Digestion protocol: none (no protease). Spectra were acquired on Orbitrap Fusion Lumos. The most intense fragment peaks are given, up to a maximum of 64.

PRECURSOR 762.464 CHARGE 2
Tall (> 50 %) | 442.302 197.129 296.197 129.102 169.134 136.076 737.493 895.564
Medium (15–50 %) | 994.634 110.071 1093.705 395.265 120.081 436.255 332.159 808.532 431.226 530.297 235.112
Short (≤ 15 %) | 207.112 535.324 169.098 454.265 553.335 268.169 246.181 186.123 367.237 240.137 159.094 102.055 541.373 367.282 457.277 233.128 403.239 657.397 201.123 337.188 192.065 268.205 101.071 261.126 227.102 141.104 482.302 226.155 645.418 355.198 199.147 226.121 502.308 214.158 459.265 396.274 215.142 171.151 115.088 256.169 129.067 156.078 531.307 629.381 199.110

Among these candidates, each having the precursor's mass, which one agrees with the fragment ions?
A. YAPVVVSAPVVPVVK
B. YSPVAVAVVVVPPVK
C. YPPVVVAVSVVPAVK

The peptide is YAPVVVSAPVVPVVK (A). The b and y ions that match come to 13 for A, 2 for B and 2 for C.

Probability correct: 99%
What each peak is: 246.18 y2+; 442.30 y4+; 541.37 y5+; 737.49 y7+; 808.53 y8+; 895.56 y9+; 994.63 y10+; 1093.71 y11+; 645.42 y13++; 235.11 b2+; 332.16 b3+; 431.23 b4+; 530.30 b5+; 129.10 y1-H2O+; 207.11 a2+; 502.31 a5+; 296.20 internal-PVV; 355.20 internal-VSAP; 367.24 internal-APVV; 395.27 internal-PVVV; 482.30 internal-PVVVS; 553.34 internal-PVVVSA; 136.08 imm. Y